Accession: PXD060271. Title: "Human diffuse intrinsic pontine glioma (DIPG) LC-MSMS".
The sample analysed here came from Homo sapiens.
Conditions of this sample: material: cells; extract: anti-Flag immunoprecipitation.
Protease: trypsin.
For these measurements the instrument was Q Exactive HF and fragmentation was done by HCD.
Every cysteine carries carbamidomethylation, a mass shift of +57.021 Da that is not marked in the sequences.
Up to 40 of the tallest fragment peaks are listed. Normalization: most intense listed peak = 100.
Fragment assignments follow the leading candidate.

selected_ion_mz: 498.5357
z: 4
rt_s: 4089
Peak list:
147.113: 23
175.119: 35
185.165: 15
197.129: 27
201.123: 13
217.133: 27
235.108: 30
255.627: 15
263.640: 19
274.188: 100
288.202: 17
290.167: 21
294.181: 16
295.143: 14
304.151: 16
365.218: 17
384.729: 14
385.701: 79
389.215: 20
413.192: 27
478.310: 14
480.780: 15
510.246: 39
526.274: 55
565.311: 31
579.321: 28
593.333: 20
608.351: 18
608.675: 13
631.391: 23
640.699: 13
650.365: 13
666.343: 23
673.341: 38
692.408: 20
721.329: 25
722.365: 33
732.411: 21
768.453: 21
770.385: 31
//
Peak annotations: 147.11 -> y1, 631.39 -> y5, 768.45 -> y6, 384.73 -> y6^2, 565.31 -> y9^2, 608.35 -> y15^3, 640.70 -> y16^3, 480.78 -> y16^4, 650.37 -> b6
Suggested sequence: APIRPDIVN[+0.9840]FVHTNLRK [0.80] / none of these [0.20]